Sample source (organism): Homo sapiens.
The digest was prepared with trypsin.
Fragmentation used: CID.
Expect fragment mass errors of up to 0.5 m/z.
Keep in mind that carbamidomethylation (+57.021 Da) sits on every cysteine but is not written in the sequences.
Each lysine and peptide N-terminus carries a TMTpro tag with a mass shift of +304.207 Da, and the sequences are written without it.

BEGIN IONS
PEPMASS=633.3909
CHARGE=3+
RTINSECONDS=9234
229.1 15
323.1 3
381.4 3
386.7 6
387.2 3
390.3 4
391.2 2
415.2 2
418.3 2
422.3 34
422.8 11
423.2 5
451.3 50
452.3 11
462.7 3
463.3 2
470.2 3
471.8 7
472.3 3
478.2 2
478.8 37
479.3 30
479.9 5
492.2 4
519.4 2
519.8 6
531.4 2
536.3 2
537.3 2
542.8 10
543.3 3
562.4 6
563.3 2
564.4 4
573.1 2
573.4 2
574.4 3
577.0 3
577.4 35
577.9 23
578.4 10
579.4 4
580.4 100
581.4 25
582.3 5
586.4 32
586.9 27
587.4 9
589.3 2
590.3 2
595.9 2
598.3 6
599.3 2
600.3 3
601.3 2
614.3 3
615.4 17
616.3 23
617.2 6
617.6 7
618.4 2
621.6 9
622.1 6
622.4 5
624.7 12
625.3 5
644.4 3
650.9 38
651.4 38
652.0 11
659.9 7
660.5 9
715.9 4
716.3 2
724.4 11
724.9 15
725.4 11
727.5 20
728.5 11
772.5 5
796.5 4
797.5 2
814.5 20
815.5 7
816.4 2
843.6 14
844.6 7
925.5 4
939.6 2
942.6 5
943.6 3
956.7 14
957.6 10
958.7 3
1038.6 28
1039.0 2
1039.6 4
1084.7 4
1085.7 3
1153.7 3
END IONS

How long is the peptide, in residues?
It contains 11 residues.

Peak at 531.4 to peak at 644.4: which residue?
The match is leucine or isoleucine (L/I): gap 113.0, residue mass 113.1.

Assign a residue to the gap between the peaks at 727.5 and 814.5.
Peak-to-peak difference 87.0; matches serine (S), residue mass 87.0.

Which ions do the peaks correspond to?
y1: 451.3
y2: 580.4
y3: 727.5
y4: 814.5
y5: 942.6
y5 2+: 471.8
b1: 418.3
b2: 531.4
b3: 644.4
b4: 772.5
b5: 843.6
b5 2+: 422.3
b6: 956.7
b6 2+: 478.8
b7: 1084.7
b7 2+: 542.8
b8 2+: 586.4
b10 2+: 724.9
y2-H2O: 562.4
y4-H2O: 796.5
y6-NH3: 1038.6
b8-H2O: 1153.7
b8-H2O 2+: 577.4
b9-H2O 2+: 650.9
y1 13C: 452.3
y2-H2O 13C: 563.3
y2 13C: 581.4
y3 13C: 728.5
y4 13C: 815.5
b5 13C: 844.6
y5 13C: 943.6
b6 13C: 957.6
b7 13C: 1085.7

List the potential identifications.
LLLQAIQSFEK
Reliability: secure, 99%

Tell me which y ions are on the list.
y1, y2, y3, y4 and y5.

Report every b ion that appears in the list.
b1, b2, b3, b4, b5, b6, b7, b8 and b10.